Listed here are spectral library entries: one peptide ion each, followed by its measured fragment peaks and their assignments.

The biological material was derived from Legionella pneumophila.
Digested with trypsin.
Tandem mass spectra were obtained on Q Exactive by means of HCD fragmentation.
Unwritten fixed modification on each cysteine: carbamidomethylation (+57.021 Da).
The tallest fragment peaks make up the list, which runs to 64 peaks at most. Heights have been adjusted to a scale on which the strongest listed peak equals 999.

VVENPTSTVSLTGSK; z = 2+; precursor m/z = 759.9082
102.055   51 = immonium E
129.102   78 = y1-H2O
136.076   48
147.113   63 = y1
169.097   77
171.113   84 = int(PT-CO)
171.149   954 = a2
173.129   215 = int(TV-CO)
175.119   59
181.097   29 = int(PT-H2O)
198.087   50
199.108   136 = int(PT)
199.144   843 = b2
201.123   453 = int(TV)
212.103   68 = int(NP)
215.139   105 = int(LT)
216.098   100 = int(EN-CO)
226.082   155 = int(EN-H2O)
229.118   132 = int(VE)
234.145   46 = y2
243.134   91
244.093   255 = int(EN)
288.203   43
291.166   124 = y3
300.191   47 = a3
302.362   361
310.140   63
328.186   207 = b3
343.161   105 = int(VEN)
371.156   68
392.214   215 = y4
397.208   81
414.235   55 = a4
424.182   27
442.229   111 = b4
505.299   53 = y5
526.298   52
539.294   173 = y11 2+
592.331   321 = y6
605.293   53
615.310   96
647.388   204
691.399   167 = y7
728.406   46
792.446   199 = y8
802.407   64
826.437   76
833.469   28
879.478   334 = y9
922.485   62
946.510   58
962.517   52 = y10-H2O
980.527   143 = y10
990.008   45
1059.567   65 = y11-H2O
1077.579   999 = y11
1106.608   44
1126.574   80
1191.622   182 = y12
1276.622   39
1303.649   60 = y13-NH3
1320.665   173 = y13
1331.632   52
1430.702   48
How sure: very high